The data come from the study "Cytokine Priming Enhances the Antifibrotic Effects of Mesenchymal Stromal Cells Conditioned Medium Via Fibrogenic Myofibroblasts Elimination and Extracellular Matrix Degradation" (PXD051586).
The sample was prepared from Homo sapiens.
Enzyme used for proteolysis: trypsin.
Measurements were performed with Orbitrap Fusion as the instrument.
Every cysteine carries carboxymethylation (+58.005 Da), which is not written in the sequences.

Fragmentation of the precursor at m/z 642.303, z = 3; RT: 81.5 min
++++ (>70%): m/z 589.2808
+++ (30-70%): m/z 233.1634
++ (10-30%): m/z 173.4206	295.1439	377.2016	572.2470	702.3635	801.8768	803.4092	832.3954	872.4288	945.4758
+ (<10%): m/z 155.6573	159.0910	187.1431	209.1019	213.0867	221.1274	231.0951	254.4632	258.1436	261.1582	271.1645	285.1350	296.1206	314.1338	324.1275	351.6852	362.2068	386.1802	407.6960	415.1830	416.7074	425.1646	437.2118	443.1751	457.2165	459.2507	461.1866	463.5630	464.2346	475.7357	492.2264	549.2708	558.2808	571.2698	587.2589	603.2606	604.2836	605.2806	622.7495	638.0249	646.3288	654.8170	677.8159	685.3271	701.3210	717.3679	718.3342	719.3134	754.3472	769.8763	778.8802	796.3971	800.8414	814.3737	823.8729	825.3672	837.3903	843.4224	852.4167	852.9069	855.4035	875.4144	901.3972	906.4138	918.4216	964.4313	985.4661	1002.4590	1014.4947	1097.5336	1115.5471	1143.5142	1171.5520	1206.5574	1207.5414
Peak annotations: -
Rank 1: no reliable match